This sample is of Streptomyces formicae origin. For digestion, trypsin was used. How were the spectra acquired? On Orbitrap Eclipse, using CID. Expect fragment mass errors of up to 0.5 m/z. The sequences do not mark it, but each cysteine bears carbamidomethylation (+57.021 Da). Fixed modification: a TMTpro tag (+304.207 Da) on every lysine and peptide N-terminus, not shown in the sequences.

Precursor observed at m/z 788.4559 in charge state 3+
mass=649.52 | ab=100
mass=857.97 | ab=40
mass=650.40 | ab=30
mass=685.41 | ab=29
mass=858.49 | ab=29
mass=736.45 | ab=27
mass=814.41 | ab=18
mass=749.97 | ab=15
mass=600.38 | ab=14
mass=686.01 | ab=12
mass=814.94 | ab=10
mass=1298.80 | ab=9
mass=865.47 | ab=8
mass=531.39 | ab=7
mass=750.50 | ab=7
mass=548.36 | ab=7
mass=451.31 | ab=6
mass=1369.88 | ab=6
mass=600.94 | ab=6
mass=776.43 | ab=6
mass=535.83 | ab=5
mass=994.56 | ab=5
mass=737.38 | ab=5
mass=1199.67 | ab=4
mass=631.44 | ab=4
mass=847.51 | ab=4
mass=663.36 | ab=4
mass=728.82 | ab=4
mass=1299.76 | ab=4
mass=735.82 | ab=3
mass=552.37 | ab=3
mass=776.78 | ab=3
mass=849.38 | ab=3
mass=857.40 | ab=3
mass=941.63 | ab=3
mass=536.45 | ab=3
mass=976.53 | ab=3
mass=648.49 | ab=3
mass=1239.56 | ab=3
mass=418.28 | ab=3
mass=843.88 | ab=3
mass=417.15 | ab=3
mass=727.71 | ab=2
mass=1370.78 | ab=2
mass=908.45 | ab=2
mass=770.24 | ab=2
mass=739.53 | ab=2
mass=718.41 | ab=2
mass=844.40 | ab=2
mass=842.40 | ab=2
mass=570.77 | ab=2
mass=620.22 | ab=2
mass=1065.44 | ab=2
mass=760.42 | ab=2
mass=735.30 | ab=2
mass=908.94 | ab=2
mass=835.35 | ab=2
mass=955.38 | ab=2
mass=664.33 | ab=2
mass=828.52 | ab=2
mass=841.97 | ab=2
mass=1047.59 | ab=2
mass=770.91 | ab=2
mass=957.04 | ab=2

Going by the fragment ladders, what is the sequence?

Given a precursor m/z of 788.4559 and a charge of 3+, the neutral mass equals 2362.346 Da.

y-ion series, C-terminus onward, starting at 19.018 (water plus a proton):
y1 451.31: +432.29 = K(+304.21)
y2 552.37: +101.06 = T
y3 649.52: +97.15 = P
y4 736.45: +86.93 = S
y5 865.47: +129.02 = E
y6 994.56: +129.09 = E
Final y -> MH+: 1368.79 = an unread stretch

With a proton (1.007) as the starting point, the b ladder from the N-terminus reads:
b1 418.28: +417.27 = L/I with the terminal +304.21
b2 531.39: +113.11 = L/I
b? 828.52: +297.13 = a mass that would fit C(+57.02) + H
b? 941.63: +113.11 = L/I
b? 1199.67: +258.04 = tentatively E + E
b? 1298.80: +99.13 = V
b? 1369.88: +71.08 = A

What the steps support is LL[297.13 Da]L[258.04 Da]VAEESPTK; they leave the rest open. I and L are not distinguished.

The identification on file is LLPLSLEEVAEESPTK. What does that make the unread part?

The gap of 297.13 is PLS, calculated 297.169.
The gap of 258.04 is EE, calculated 258.085.
Peptide mass: 2362.349 Da (calculated).

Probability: 99%
Peak annotations:
  418.28 b1
  451.31 y1
  531.39 b2
  552.37 y2
  600.38 b8++ or a3
  631.44 y3-H2O
  649.52 y3
  650.40 y3 M+1
  685.41 b10++
  718.41 y4-H2O
  736.45 y4
  737.38 y4 M+1
  749.97 b11++
  814.41 b12++
  828.52 b5
  847.51 y5-H2O
  857.97 b13++
  865.47 y5
  941.63 b6
  976.53 y6-H2O
  994.56 y6
  1199.67 b8
  1298.80 b9
  1299.76 b9 M+1
  1369.88 b10
  1370.78 b10 M+1